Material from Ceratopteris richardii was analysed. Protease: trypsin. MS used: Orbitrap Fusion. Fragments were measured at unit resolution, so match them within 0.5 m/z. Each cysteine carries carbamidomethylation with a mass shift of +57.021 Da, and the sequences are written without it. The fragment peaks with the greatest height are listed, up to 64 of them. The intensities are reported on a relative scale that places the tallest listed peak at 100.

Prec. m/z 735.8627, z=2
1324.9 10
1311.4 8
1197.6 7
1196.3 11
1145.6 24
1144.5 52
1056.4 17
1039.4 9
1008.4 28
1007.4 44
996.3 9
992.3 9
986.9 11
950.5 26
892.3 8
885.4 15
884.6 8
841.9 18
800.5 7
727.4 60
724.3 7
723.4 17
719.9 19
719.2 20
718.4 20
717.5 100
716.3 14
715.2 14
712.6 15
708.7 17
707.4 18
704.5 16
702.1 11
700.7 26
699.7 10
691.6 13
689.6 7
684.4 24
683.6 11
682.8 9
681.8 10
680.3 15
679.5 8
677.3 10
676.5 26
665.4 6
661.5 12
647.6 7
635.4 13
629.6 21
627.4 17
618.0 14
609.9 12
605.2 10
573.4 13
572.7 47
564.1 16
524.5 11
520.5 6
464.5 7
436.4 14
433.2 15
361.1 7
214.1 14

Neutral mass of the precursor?
1469.711 Da, obtained as 2 × (m/z − 1.00728).

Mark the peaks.
214.1	b2
433.2	y4
572.7	y11^2+
723.4	b7
724.3	b7 isotope
892.3	b9-NH3
950.5	y9
1007.4	y10
1008.4	y10 isotope
1144.5	y11
1145.6	y11 isotope

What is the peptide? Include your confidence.
1. NVIHGSDSVESAQK	0.99

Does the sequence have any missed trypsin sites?
No missed cleavages.